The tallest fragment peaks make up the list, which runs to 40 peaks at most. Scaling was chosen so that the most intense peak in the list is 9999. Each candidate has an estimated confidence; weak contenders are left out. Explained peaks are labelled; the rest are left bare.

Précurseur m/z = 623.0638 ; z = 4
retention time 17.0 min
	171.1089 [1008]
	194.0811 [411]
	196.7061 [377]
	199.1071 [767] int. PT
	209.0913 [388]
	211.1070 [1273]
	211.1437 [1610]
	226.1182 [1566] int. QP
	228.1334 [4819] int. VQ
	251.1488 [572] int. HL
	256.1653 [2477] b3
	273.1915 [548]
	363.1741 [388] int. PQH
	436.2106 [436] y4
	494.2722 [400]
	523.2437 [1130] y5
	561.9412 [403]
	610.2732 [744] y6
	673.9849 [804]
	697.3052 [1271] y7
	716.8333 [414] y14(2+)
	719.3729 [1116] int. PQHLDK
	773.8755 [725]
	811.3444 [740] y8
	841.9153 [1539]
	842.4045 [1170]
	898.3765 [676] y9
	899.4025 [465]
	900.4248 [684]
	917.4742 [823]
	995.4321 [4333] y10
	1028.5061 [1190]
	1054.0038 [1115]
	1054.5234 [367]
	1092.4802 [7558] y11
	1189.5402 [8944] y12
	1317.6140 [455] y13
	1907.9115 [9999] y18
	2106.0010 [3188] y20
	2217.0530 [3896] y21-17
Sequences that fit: {"GVVQPTPQHLDKPPPSNSSSSSSR": "99%"}
Mods: none
Formula: C104H169N33O38
Error: -1.8 ppm
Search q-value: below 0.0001
Source protein: ERCC1-like central domain-containing protein (SMACR_03883, A0A8S8ZQH2)
Location: 44-67

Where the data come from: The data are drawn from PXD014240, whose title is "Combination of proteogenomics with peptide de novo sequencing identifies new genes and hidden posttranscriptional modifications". The sample was obtained from Sordaria macrospora. The sample: strain: R19027 (wild type); genotype: wild type; genome: PRJNA391581; material: mycelium; time: 7 days; medium: BMM liquid medium; method: trypsin digestion, pH 8. Digestion of the proteins employed trypsin.